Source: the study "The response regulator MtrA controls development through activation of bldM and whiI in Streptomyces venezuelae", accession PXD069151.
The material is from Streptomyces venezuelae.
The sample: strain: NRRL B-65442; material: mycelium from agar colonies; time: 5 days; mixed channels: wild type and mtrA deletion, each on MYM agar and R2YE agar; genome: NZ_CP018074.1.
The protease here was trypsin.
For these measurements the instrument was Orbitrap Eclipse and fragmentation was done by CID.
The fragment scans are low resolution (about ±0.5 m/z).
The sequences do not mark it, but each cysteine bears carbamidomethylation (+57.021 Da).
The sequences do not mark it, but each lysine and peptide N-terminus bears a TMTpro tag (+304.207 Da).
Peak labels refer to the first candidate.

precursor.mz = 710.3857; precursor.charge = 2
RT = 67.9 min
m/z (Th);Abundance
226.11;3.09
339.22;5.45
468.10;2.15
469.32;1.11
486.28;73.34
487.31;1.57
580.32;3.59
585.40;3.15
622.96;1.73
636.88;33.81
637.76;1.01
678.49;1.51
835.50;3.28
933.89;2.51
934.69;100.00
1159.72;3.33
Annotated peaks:
ion	m/z
y4	486.28
y5	585.40
b6	835.50
b7	934.69
b9	1159.72
a5	678.49
y4 iso1	487.31
Ranking:
#1 TSGGVEVPQIE	90%
Chemical formula: C55[13C]7H103N13[15N]2O22
Calculated monoisotopic mass: 1418.7578 Da
Precursor mass error: -0.6 ppm
Bonds covered: 3 of 10
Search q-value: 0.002
Protein match: Peptidase M16 (DEJ46_10080, A0A5P2APB1)
Organism: Streptomyces venezuelae
Precursor neutral mass: 1418.757 Da
Stretches of unproven order: T1-E6, P8-Q9, I10-E11